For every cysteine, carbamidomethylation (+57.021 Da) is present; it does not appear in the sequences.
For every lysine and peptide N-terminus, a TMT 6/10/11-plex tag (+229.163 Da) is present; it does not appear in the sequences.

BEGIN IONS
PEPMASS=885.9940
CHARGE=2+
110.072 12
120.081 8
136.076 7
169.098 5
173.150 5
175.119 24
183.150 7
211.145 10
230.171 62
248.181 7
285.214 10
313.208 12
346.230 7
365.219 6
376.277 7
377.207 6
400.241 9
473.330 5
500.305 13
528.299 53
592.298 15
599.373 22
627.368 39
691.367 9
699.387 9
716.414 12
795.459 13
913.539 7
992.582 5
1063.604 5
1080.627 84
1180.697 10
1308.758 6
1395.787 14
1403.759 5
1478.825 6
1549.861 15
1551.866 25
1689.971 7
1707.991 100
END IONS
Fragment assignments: 175.119 is y1, 716.414 is y6, 1080.627 is y10, 377.207 is b1, 592.298 is b3, 691.367 is b4, 699.387 is y6-NH3, 1063.604 is y10-NH3, 400.241 is b2-CH4SO, 528.299 is b3-CH4SO, 627.368 is b4-CH4SO, 795.459 is b6-CH4SO, 365.219 is internal VPAP, 230.171 is whole tag
Sequence: M[Oxidation]SQVPAPVPLMSLR
ID confidence: probable
Calculated monoisotopic mass: 1769.9735 Da | Precursor error: -0.0 ppm | Taxon: Homo sapiens | Stretches of unproven order: S2-Q3, P5-V8, P9-L13

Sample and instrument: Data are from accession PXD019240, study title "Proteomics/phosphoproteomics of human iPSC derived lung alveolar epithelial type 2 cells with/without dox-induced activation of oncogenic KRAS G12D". The sample was obtained from Homo sapiens. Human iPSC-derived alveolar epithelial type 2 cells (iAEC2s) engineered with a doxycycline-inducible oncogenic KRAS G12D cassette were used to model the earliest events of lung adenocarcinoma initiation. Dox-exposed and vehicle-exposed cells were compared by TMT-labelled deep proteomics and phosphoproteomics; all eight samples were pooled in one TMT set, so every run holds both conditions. Experimental condition: strain: iPSC line with NKX2-1 GFP and SFTPC tdTomato reporters; material: iPSC-derived alveolar epithelial type 2 cells; genotype: doxycycline-inducible KRAS G12D in AAVS1; extract: whole proteome; tmt mix: doxycycline vs vehicle. The proteins had been digested by trypsin. The spectra were recorded on Q Exactive HF-X. Charge deconvolution was applied to those fragments whose charge was readable.